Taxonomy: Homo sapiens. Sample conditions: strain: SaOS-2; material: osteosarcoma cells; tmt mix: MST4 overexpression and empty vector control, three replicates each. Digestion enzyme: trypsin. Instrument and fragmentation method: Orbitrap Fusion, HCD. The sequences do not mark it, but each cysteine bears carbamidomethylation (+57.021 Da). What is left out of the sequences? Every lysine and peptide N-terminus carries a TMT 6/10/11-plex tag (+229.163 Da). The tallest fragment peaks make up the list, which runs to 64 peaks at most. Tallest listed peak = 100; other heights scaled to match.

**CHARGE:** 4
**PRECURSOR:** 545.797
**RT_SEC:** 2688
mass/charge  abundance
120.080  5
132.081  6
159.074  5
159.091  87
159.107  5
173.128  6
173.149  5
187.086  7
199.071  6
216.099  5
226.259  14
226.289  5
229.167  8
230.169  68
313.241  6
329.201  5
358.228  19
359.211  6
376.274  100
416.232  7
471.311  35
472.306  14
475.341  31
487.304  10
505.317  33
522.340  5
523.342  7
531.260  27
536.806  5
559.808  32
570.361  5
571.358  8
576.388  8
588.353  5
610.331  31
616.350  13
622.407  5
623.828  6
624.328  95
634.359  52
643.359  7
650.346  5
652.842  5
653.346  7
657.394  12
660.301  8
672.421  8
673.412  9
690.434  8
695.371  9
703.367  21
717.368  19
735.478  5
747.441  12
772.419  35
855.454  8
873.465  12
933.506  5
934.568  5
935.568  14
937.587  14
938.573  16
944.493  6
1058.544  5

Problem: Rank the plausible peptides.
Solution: {"DADETKEWIEEK": 0.99}

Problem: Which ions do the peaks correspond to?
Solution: 159.091 -> W immonium; 230.169 -> intact tag; 376.274 -> y1; 416.232 -> b2; 487.304 -> y2-18; 505.317 -> y2; 531.260 -> b3; 559.808 -> b6^2; 588.353 -> int ETK; 616.350 -> y3-18; 624.328 -> b7^2; 634.359 -> y3; 660.301 -> b4; 717.368 -> b8^2; 747.441 -> y4

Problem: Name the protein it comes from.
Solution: Spectrin alpha chain, non-erythrocytic 1 (SPTAN1, Q13813), residues 1241 to 1252.

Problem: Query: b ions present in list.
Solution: b2, b3, b4, b6, b7 and b8.